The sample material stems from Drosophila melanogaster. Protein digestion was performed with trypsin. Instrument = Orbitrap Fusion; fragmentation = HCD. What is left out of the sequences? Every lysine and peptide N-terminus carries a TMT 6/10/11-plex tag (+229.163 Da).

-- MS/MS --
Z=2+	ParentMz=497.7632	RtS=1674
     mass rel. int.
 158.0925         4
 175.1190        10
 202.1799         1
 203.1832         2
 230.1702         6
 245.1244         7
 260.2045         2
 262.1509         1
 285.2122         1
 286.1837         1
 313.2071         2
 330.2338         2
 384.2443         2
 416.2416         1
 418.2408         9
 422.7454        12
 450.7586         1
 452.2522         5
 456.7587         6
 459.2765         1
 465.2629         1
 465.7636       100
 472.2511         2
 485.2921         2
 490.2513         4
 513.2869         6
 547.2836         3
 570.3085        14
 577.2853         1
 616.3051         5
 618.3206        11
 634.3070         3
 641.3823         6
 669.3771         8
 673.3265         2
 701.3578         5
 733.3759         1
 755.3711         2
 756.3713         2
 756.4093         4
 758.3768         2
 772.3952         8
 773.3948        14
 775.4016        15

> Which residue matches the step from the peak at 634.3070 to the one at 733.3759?
The spacing of 99.0689 matches valine (V), whose residue mass is 99.0684.

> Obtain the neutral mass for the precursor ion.
It is 993.512 Da, since (m/z − 1.00728) × 2 gives that value.

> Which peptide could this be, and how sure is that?
M(+15.99)AEGVSR
Probability: 0.99

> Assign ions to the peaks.
ion	m/z
y_1-NH3	158.0925
y_1	175.1190
whole tag	230.1702
y_2-NH3	245.1244
y_2	262.1509
b_2-CH4SO	384.2443
y_4	418.2408
precursor-CH4SO^2	465.7636
b_3-CH4SO	513.2869
y_5	547.2836
b_4-CH4SO	570.3085
b_3	577.2853
y_6	618.3206
b_4	634.3070
b_5-CH4SO	669.3771
b_5	733.3759
b_6-CH4SO	756.4093

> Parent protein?
ATP-dependent 6-phosphofructokinase (Pfk, P52034), residues 625 to 631; number of other genes with the same peptide: 2.